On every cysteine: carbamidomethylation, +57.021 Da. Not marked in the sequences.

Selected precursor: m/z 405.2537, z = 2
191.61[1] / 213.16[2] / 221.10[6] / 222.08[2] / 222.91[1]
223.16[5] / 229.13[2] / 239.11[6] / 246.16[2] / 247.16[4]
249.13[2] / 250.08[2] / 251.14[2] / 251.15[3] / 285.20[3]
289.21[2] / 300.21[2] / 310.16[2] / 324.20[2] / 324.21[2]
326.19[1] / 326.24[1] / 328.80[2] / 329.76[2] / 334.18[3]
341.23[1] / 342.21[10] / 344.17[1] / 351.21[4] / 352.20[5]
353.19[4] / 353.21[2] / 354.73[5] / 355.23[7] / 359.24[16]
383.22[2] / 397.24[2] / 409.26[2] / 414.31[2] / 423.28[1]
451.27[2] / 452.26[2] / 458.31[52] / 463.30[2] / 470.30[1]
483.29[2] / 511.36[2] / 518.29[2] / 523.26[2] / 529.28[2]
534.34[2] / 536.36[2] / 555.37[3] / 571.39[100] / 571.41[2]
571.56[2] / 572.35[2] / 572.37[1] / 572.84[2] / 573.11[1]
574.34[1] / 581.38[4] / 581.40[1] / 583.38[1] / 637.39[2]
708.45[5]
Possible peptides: {"THIVLAR": "99%"}
Error: +1.1 ppm
Explained intensity: 71%
Bonds covered: 5 of 6
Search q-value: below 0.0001
Neutral mass: 808.493 Da
Labelled peaks: 213.16 internal-IV, 221.10 b2-H2O, 223.16 internal-HI-CO, 229.13 y2-NH3, 239.11 b2, 246.16 y2, 251.15 internal-HI, 324.20 a3, 326.24 internal-IVL, 334.18 b3-H2O, 341.23 y3-H2O, 342.21 y3-NH3, 352.20 b3, 354.73 y6²⁺, 359.24 y3, 451.27 b4, 458.31 y4, 463.30 internal-HIVL, 571.39 y5, 708.45 y6

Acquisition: The sample comes from Caulobacter vibrioides NA1000. Experimental condition: strain: NA1000; material: whole cells. For digestion, trypsin was used. The measurements were made on timsTOF Pro.